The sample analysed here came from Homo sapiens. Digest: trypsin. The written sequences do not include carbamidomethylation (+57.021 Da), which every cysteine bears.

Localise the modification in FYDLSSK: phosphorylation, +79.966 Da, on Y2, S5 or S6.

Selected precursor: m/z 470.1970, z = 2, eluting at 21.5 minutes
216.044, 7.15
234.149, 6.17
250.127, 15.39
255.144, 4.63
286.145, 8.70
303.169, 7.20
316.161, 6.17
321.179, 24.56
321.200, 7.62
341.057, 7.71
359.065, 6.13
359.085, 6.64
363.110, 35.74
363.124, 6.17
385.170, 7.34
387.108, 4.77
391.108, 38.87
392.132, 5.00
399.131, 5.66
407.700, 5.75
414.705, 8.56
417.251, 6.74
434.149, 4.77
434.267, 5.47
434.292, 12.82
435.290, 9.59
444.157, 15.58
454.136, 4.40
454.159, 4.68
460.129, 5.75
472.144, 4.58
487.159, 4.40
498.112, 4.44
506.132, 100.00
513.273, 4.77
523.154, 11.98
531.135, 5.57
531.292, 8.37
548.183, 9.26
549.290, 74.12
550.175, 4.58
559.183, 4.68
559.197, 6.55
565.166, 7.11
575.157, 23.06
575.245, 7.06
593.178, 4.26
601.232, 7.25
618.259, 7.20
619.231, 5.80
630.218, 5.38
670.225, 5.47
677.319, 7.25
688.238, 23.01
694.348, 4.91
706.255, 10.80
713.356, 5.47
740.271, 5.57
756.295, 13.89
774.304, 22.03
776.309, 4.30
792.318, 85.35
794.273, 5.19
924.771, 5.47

It sits on Y2: FY[+79.9663]DLSSK. Putting the modification on Y2 matches b2 at 391.108, b3 at 506.132 and y5 at 549.290; putting it on S5 does not. The observation of b2 at 391.108, b3 at 506.132 and y5 at 549.290 is consistent with Y2 and inconsistent with S6.

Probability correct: 99%
Identified fragments: 234.149 y2 | 321.179 y3 | 434.267 y4 | 549.290 y5 | 792.318 y6 | 391.108 b2 | 506.132 b3 | 619.231 b4 | 706.255 b5 | 303.169 y3-H2O | 774.304 y6-H2O | 688.238 b5-H2O | 363.110 a2 | 359.065 int(Y[+79.9663]D) | 559.183 int(Y[+79.9663]DLS) | 216.044 Imm-Y(ph)